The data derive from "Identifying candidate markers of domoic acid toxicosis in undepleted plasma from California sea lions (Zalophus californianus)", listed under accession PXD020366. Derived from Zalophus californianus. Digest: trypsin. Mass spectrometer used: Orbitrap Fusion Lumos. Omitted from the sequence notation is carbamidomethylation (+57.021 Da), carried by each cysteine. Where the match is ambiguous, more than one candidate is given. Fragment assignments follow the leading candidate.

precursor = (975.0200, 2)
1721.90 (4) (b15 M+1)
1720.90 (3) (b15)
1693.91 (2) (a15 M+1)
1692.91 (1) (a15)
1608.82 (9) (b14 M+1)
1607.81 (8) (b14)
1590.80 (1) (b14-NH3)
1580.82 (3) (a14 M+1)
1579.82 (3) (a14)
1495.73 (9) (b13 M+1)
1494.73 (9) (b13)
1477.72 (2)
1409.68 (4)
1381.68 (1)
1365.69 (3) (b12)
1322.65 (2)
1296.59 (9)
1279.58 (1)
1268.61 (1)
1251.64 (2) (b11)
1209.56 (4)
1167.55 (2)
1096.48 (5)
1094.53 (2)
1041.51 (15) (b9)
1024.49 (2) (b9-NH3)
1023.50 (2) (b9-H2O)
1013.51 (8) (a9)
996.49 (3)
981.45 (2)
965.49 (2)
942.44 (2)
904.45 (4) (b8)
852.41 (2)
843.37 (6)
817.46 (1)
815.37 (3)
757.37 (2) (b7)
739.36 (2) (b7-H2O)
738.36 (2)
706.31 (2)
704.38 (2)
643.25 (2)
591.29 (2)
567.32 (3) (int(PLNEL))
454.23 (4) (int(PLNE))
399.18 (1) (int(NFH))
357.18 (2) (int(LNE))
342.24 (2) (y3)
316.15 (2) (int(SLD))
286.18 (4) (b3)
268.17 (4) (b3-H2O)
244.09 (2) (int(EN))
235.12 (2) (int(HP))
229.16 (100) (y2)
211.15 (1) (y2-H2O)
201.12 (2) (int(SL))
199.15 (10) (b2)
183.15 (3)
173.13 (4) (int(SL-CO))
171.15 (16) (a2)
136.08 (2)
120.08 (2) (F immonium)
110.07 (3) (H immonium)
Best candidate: VVSLDENFHPLNELIPL
Posterior probability: 99%
Modified residues: none
Theoretical neutral mass: 1948.0306 Da
Error: -2.6 ppm
Share of listed intensity explained: 79%
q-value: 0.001
Protein match: Alpha-2-macroglobulin (LOC113922167, A0A6J2D0A8)
Location: 148-164
Organism: Zalophus californianus